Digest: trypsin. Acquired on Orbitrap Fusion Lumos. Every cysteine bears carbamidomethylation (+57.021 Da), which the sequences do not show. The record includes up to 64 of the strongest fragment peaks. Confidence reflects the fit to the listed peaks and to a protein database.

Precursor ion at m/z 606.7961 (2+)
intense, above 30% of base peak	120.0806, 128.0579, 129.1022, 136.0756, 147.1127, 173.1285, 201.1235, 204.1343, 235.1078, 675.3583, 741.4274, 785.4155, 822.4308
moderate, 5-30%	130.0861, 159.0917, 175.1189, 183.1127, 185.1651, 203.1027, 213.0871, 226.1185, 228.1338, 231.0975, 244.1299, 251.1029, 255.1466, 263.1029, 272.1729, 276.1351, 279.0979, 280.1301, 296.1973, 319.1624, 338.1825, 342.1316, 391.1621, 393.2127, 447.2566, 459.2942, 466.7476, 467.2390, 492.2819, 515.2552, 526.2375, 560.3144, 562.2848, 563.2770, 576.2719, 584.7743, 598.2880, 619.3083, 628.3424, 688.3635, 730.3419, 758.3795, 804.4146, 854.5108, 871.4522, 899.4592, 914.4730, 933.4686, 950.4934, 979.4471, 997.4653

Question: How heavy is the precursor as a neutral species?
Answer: Subtract 1.00728 from the m/z and multiply the result by 2: 1211.578 Da.

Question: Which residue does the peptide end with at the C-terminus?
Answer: Lysine (K).

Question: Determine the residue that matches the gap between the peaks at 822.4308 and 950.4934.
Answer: The distance between the peaks is 128.0626, which fits the residue mass of glutamine (Q), 128.0586.

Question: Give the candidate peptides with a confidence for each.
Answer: DFQFIDKDGK
Confidence in the match: good

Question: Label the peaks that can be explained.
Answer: 120.0806 (Imm-F), 129.1022 (y1-H2O+), 130.0861 (y1-NH3+), 147.1127 (y1+), 204.1343 (y2+), 235.1078 (a2+), 263.1029 (b2+), 319.1624 (y3+), 338.1825 (y6++), 391.1621 (b3+), 447.2566 (y4+), 466.7476 (y8-H2O++), 467.2390 (y8-NH3++), 562.2848 (y5+), 598.2880 (parent-NH3++), 675.3583 (y6+), 804.4146 (y7-H2O+), 822.4308 (y7+), 933.4686 (y8-NH3+), 950.4934 (y8+)